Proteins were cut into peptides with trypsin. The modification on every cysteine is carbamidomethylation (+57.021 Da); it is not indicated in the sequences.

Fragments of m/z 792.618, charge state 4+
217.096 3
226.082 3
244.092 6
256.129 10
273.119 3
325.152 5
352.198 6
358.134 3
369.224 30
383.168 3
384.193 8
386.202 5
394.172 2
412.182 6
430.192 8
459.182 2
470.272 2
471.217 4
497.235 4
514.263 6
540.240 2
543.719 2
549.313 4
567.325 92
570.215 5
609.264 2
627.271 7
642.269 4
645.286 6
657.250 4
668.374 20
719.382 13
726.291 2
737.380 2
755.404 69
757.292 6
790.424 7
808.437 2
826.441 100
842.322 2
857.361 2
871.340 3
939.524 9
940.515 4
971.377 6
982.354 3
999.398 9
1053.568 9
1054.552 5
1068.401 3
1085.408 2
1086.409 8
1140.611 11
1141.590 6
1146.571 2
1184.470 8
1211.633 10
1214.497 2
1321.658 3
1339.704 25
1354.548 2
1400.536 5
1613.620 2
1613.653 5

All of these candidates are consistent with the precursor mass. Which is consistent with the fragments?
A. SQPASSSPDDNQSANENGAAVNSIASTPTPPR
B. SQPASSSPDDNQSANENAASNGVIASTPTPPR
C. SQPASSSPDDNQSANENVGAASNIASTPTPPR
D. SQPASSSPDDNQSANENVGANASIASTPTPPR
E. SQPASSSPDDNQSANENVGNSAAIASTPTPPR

SQPASSSPDDNQSANENVGAASNIASTPTPPR (C).

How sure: 0.99
Marked peaks: {"int. NE-H2O": 226.082, "int. NE": 244.092, "int. PAS": 256.129, "int. SAN": 273.119, "y3-NH3": 352.198, "int. DNQ": 358.134, "y3": 369.224, "b4": 384.193, "int. ASNI": 386.202, "int. PASSS": 430.192, "y4": 470.272, "b5": 471.217, "b6-H2O": 540.240, "y5-H2O": 549.313, "y5": 567.325, "int. PDDNQ": 570.215, "b7-H2O": 627.271, "b7": 645.286, "int. PDDNQS": 657.250, "y6": 668.374, "y7": 755.404, "y8-H2O": 808.437, "y8": 826.441, "b9": 857.361, "y9": 939.524, "y10": 1053.568, "y11": 1140.611, "y12": 1211.633, "b12": 1214.497, "y14": 1339.704, "b14-H2O": 1354.548}